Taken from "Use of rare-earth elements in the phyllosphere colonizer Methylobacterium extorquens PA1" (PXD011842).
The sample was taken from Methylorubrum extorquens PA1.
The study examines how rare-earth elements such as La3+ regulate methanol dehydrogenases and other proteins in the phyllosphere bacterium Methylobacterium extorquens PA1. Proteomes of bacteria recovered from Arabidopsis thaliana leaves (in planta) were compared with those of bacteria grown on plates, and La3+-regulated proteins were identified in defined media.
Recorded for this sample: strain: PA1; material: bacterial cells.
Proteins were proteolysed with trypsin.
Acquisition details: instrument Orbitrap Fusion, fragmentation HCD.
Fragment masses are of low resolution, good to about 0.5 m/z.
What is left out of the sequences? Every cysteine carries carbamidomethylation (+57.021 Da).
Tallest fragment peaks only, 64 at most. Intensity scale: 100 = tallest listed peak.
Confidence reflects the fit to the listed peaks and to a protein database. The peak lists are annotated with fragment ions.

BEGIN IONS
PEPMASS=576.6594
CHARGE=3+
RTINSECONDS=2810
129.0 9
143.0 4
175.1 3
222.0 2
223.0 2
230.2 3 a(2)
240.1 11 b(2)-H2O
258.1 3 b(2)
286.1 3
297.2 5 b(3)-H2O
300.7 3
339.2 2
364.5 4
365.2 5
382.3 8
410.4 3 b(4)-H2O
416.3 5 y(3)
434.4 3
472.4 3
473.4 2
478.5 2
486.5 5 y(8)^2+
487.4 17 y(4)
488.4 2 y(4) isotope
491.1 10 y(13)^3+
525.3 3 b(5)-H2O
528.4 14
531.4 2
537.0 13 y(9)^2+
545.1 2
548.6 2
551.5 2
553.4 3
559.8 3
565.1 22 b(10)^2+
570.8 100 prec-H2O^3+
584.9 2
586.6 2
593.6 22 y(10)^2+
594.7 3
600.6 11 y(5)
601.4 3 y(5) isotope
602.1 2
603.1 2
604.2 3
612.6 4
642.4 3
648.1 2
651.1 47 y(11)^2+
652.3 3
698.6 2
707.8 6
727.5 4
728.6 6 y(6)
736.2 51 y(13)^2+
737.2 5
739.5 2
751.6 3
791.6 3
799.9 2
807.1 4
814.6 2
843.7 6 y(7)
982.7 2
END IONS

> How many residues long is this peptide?
Length: 15 residues.

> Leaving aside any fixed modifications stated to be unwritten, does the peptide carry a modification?
None.

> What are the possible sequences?
EQGIDLTKDKLALQR
Match confidence: 99%

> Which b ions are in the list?
b2 and b10.

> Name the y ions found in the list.
y3, y4, y5, y6, y7, y8, y9, y10, y11 and y13.